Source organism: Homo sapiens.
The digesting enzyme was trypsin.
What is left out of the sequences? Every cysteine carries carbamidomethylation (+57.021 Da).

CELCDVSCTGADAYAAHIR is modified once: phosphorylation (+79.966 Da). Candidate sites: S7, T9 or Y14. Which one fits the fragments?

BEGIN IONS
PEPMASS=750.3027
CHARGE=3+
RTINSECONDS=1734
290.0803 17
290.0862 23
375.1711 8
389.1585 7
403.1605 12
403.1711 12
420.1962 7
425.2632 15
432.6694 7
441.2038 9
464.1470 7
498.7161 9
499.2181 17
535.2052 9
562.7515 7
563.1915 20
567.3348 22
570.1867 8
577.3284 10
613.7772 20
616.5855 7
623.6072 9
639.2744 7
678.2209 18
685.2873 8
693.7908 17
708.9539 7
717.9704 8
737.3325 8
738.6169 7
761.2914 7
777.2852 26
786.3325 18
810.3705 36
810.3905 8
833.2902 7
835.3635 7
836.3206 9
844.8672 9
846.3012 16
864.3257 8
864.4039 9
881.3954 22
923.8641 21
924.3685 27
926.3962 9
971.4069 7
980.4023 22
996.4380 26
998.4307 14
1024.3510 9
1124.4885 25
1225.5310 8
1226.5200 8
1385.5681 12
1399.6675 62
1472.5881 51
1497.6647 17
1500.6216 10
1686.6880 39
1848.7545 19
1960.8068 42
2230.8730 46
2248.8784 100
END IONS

The modification is on Y14: CELCDVSCTGADAY[Phospho]AAHIR. The site that agrees with y6 at 810.3705, y8 at 996.4380 and y10 at 1124.4885 is Y14 and not T9. ion(s): y6 at 810.3705, y8 at 996.4380 and y10 at 1124.4885 | fits: Y14 | does not fit: S7.

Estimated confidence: 0.99
Peak labels:
290.0803 → b2
375.1711 → a3
403.1605 → b3
425.2632 → y3
441.2038 → y7^2
498.7161 → y8^2
562.7515 → y10^2
563.1915 → b4
567.3348 → y5
678.2209 → b5
777.2852 → b6
786.3325 → y14^2
810.3705 → y6
836.3206 → a7
846.3012 → b7-H2O
864.3257 → b7
881.3954 → y7
923.8641 → y16^2
924.3685 → y16^2 M+1
971.4069 → y17-H2O^2
980.4023 → y17^2
996.4380 → y8
1024.3510 → b8
1124.4885 → y10
1225.5310 → y11
1385.5681 → y12
1472.5881 → y13
1686.6880 → y15
2248.8784 → precursor